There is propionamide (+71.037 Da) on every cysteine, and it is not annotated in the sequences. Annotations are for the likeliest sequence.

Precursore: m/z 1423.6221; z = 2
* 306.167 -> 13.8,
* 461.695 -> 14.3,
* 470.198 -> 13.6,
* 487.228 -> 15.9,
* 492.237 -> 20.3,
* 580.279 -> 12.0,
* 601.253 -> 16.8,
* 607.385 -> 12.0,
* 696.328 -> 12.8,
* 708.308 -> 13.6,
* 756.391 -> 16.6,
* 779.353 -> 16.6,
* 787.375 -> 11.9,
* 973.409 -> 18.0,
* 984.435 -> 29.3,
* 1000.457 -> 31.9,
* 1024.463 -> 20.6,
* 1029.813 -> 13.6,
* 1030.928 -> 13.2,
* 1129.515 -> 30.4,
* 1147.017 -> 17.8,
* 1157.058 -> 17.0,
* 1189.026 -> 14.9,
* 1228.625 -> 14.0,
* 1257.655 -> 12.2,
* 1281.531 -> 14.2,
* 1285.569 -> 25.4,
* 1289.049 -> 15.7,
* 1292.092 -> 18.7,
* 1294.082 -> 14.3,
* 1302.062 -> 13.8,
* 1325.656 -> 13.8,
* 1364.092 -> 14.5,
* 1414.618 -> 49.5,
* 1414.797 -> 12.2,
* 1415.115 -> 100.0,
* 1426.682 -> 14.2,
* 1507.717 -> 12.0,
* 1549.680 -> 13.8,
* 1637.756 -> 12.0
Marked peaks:
* 492.24 = y3
* 708.31 = y5
* 779.35 = y6
* 601.25 = b5
* 1000.46 = b9
* 1637.76 = b14
* 1549.68 = b13-NH3
* 1414.62 = parent-NH3++
* 1415.12 = parent-NH3++ M+1
Rank 1: QDLEDSLQAQQYFADANEAESWMR with an M+1 precursor
Posterior probability: 20%
Lower-ranked matches: QDLEDSLQAQQYFADAN(deam)EAESWMR, 5%

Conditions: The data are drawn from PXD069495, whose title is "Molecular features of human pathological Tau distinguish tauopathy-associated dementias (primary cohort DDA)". This sample is of Homo sapiens origin. Digestion: trypsin. Recorded on timsTOF Pro.